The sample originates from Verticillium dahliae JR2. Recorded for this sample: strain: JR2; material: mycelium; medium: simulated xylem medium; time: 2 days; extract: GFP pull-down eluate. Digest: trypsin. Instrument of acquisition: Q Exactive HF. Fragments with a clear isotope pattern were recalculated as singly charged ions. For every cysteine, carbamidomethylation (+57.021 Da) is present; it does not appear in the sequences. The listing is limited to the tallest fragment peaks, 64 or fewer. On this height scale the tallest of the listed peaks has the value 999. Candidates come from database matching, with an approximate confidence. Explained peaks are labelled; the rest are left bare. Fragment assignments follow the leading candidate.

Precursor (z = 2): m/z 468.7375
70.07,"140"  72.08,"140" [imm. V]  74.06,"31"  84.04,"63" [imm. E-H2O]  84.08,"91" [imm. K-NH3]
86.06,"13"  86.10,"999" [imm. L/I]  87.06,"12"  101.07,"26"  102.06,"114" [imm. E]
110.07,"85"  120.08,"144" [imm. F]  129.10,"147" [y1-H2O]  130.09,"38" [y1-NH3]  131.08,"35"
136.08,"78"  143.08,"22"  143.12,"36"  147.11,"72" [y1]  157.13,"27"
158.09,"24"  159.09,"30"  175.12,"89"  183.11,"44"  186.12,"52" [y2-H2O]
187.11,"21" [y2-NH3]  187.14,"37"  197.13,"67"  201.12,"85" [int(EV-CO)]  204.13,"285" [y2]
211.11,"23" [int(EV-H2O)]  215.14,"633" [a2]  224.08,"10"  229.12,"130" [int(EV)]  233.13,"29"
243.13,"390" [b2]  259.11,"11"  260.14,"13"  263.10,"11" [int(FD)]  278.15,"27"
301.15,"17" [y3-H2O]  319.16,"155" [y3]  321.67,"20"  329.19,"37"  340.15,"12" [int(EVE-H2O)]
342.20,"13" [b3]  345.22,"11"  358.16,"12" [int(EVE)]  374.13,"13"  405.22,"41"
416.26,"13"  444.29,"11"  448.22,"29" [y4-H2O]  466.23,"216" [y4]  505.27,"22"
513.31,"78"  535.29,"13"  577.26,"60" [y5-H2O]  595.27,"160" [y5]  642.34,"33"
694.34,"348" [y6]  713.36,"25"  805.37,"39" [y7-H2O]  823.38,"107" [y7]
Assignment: LEVEFDGK
Confidence in the match: 0.99
Alternative assignments: none found
Chemical formula: C42H65N9O15; Monoisotopic mass: 935.4600 Da; Matched intensity: 79%; Backbone bonds with an ion: 7 of 7; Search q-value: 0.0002; Peptide ends: one end was not made by the enzyme; Order taken from the database: none